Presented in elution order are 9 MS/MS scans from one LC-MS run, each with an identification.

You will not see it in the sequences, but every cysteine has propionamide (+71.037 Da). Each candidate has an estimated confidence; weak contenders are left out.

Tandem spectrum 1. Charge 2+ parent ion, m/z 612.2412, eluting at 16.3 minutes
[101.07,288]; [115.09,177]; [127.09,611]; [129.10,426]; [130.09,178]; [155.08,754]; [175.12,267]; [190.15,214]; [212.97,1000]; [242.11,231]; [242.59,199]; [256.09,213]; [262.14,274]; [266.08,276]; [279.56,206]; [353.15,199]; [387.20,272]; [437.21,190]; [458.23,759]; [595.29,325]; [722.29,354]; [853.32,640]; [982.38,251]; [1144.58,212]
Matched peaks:
262.14 → y2+
722.29 → y6+
853.32 → y7+
982.38 → y8+
155.08 → b2+
242.11 → b3+
129.10 → y1-H2O+
130.09 → y1-NH3+
353.15 → b4-H2O+
127.09 → a2+
Ranking:
- GPSEMEDSEDK (confidence 0.99)
Modifications: none
Measured neutral mass: 1222.468 Da

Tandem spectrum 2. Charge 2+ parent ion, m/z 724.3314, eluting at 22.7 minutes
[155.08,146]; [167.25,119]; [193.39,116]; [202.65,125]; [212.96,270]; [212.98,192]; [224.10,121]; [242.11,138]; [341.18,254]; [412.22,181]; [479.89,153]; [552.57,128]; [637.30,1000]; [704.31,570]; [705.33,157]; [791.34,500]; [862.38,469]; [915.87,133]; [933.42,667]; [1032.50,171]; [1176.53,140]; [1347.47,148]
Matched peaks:
704.31 → y7+
791.34 → y8+
862.38 → y9+
933.42 → y10+
1032.50 → y11+
1176.53 → y13+
637.30 → y14++
155.08 → internal PG
224.10 → internal SPG-H2O
242.11 → internal SPG
341.18 → internal PGSV
412.22 → internal PGSVA
Ranking:
- SSPGSVAASPCGGSGR (confidence 0.90)
Modifications: only the fixed ones
Measured neutral mass: 1446.648 Da

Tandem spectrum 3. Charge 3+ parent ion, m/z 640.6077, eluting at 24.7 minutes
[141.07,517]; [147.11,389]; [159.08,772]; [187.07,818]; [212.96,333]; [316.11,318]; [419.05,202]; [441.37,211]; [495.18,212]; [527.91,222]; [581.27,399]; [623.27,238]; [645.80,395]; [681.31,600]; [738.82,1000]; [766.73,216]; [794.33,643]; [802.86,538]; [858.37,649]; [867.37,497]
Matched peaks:
147.11 → y1+
581.27 → y9++
645.80 → y10++
681.31 → y11++
738.82 → y12++
802.86 → y13++
867.37 → y14++
187.07 → b2+
316.11 → b3+
794.33 → y13-NH3++
858.37 → y14-H2O++
159.08 → a2+
Ranking:
- GEEQDAEEDREQDLEK (confidence 0.90)
Modifications: none
Measured neutral mass: 1918.801 Da

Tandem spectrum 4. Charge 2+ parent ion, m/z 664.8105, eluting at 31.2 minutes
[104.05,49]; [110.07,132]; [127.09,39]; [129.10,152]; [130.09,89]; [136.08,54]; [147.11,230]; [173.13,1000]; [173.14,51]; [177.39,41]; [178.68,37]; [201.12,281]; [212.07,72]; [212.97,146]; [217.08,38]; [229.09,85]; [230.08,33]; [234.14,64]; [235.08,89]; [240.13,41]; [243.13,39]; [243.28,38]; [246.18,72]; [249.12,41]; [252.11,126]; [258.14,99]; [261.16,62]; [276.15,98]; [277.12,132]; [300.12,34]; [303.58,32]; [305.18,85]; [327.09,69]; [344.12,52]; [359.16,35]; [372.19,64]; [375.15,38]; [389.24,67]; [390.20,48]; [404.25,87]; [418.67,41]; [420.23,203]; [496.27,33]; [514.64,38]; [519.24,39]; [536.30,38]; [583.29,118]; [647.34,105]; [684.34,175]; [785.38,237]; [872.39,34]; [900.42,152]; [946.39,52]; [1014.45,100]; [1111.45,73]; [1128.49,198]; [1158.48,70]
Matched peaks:
147.11 → y1+
246.18 → y2+
420.23 → y3+
583.29 → y4+
684.34 → y5+
785.38 → y6+
900.42 → y7+
1014.45 → y8+
1128.49 → y9+
201.12 → b2+
129.10 → y1-H2O+
130.09 → y1-NH3+
1111.45 → y9-NH3+
173.13 → a2+
217.08 → internal DT
229.09 → internal NN
230.08 → internal ND
136.08 → immonium Y
Ranking:
- SINNDTTYCVK (confidence 0.99)
Modifications: only the fixed ones
Measured neutral mass: 1327.606 Da

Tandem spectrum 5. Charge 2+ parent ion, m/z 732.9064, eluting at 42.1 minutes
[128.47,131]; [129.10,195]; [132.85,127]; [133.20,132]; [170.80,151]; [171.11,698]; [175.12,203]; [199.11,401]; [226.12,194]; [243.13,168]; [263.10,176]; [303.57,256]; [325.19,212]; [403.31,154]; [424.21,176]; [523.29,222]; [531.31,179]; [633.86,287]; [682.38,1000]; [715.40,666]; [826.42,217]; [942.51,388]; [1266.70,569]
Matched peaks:
531.31 → y5+
715.40 → y7+
942.51 → y9+
1266.70 → y12+
633.86 → y12++
682.38 → y13++
199.11 → b2+
424.21 → b4+
523.29 → b5+
129.10 → y1-H2O+
826.42 → y8-NH3+
171.11 → a2+
226.12 → internal PQ
325.19 → internal PQV
Ranking:
- TPPQVVQPSPSLSK (confidence 0.90)
Modifications: none
Measured neutral mass: 1463.798 Da

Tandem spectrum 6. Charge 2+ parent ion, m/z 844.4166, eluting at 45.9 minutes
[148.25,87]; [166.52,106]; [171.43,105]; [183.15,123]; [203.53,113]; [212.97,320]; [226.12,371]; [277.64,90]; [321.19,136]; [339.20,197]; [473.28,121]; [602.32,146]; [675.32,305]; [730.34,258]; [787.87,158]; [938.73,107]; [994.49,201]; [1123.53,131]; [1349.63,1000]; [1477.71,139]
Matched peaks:
473.28 → y4+
602.32 → y5+
994.49 → y9+
1123.53 → y10+
1349.63 → y12+
675.32 → y12++
1477.71 → y13+
787.87 → y14++
339.20 → b3+
730.34 → y13-H2O++
321.19 → b3-H2O+
183.15 → a2+
226.12 → internal PQ
Ranking:
- LPQPEEGATYEGIQR (confidence 0.99)
Modifications: none
Measured neutral mass: 1686.819 Da

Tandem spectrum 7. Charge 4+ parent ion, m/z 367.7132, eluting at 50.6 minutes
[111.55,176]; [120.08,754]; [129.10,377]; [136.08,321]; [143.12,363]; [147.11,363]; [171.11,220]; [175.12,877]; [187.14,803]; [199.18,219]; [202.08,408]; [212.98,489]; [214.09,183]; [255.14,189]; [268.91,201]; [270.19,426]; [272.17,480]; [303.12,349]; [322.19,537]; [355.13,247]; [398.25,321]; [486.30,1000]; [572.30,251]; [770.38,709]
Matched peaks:
175.12 → y1+
272.17 → y2+
486.30 → y4+
270.19 → b2+
398.25 → b3+
770.38 → b6+
255.14 → y2-NH3+
Ranking:
- RLQEENLVITPR (confidence 0.99)
Modifications: none
Measured neutral mass: 1466.824 Da

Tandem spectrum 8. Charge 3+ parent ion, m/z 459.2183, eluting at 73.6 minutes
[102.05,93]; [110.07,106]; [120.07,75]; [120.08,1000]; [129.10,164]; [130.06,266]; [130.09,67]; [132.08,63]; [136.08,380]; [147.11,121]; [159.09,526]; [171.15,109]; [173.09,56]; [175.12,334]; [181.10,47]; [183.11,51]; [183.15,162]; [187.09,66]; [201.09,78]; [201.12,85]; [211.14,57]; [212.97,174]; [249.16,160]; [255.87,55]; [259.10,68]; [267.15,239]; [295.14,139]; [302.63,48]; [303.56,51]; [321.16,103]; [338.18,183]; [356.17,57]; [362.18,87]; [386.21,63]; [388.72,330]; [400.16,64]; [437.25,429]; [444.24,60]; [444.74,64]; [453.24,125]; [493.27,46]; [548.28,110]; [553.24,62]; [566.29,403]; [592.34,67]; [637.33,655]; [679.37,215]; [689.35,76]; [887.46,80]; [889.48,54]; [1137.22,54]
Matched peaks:
175.12 → y1+
338.18 → y2+
437.25 → y3+
566.29 → y4+
637.33 → y5+
295.14 → b2+
553.24 → b5+
321.16 → y2-NH3+
548.28 → y4-H2O+
267.15 → a2+
173.09 → internal AE-CO
201.09 → internal AE
259.10 → internal GNS
102.05 → immonium E
120.08 → immonium F
136.08 → immonium Y
159.09 → immonium W
Ranking:
- FFGNSWAEVYR (confidence 0.99)
Modifications: none
Measured neutral mass: 1374.633 Da

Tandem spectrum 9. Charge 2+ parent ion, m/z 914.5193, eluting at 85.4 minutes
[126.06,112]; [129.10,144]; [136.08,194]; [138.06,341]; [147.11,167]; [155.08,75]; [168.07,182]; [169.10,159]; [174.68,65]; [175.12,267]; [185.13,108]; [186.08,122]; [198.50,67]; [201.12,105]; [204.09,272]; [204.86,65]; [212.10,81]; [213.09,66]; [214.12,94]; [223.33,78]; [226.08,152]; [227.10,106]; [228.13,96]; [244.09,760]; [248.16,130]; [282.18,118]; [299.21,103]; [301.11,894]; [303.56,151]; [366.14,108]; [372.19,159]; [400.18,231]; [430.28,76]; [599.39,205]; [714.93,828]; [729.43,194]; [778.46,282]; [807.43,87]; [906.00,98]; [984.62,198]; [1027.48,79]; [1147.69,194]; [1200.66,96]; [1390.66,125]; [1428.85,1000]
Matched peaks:
175.12 → y1+
599.39 → y5+
984.62 → y9+
1147.69 → y10+
1428.85 → y13+
714.93 → y13++
244.09 → b2+
301.11 → b3+
400.18 → b4+
226.08 → b2-H2O+
372.19 → a4+
906.00 → parent-NH3++
169.10 → internal PA
185.13 → internal AL
282.18 → internal PAL
299.21 → internal GLK
136.08 → immonium Y
Ranking:
- NEGVPALYSGLKPTLIR (confidence 0.90)
Modifications: none
Measured neutral mass: 1827.024 Da

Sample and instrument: The biological material was derived from Bos taurus. Proteins were digested with trypsin. Run on Q Exactive HF.